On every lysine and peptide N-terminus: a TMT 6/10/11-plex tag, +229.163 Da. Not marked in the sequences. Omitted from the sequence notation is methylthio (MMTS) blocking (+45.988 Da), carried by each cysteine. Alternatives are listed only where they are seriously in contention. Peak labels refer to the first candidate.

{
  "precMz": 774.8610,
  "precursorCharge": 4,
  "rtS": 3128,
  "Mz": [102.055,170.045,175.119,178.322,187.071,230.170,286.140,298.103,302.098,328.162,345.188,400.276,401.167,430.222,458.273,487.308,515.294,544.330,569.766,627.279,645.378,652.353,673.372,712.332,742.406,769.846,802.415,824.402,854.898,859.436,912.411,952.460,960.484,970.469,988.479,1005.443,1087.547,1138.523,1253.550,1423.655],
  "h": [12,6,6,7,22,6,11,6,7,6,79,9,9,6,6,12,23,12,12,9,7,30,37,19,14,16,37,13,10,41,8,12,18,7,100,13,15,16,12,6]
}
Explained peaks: 102.055 immonium E, 175.119 y_1, 187.071 internal-GE, 230.170 whole tag, 286.140 internal-GEV, 302.098 internal-GED, 328.162 y_3-NH3, 345.188 y_3, 400.276 b_2, 401.167 internal-VGED, 458.273 y_4, 487.308 b_3, 515.294 y_5, 544.330 b_4, 569.766 y_11++, 627.279 y_12++, 645.378 a_5, 652.353 y_6, 673.372 b_5, 712.332 y_14++, 769.846 y_15++, 802.415 b_6, 824.402 y_8, 854.898 y_17++, 859.436 b_7, 912.411 y_18++, 952.460 y_9, 960.484 a_8, 970.469 b_8-H2O, 988.479 b_8, 1005.443 y_20++, 1087.547 b_9, 1138.523 y_11, 1253.550 y_12, 1423.655 y_14
Rank 1: GLSGEEGEVGEDGLDGLDGEQGDHGIP[Oxidation]GR (confidence 0.75)
Neutral mass: 3095.415 Da

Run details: Material from Mus musculus was analysed. The study asks how the natural compound Corylin delays aging in mice, using proteome, phosphoproteome and lysine acetylome profiling of quadriceps, kidney and liver from male and female mice. Young, aged, and aged Corylin-treated mice are compared, with samples multiplexed by TMT 10-plex labeling alongside a pooled reference channel. These runs are the phosphoproteome part. The sample: strain: C57BL/6J; material: quadriceps muscle; extract: TiO2 phosphopeptide enrichment (acetyl-lysine flow-through); sex: male; mixed groups: young, aged, aged + Corylin, pooled reference. Proteolytic enzyme: trypsin. Run on Orbitrap Fusion Lumos.